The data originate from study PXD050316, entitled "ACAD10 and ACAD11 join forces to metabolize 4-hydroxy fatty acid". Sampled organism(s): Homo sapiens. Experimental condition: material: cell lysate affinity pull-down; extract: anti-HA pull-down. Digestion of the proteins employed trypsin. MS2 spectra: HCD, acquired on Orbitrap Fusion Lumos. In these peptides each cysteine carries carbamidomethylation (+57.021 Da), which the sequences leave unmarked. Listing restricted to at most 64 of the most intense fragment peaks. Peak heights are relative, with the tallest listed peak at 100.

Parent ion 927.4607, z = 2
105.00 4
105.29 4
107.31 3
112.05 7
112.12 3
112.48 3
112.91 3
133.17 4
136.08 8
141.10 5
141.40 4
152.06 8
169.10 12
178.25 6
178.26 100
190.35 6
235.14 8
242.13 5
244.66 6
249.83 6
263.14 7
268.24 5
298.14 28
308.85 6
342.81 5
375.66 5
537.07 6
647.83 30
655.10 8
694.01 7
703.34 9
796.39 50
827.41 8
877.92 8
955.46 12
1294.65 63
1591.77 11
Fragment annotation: 136.08 immonium Y, 141.10 internal-PA-CO, 169.10 internal-PA, 235.14 a2+, 263.14 b2+, 298.14 internal-PAE, 647.83 y12++, 703.34 y13-H2O++, 796.39 y15++, 827.41 y8+, 877.92 y16++, 955.46 y9+, 1294.65 y12+, 1591.77 y15+
Top hit: VYPAEPELQSHQASAAR
P(correct): 0.90
Monoisotopic mass: 1852.9068 Da
Matched intensity: 55%
Bond coverage: 5 of 16
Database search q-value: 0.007
Protein: Acyl-CoA dehydrogenase family member 10 (ACAD10, Q6JQN1)
Location: 678-694
Species: Homo sapiens
Measured neutral mass: 1852.907 Da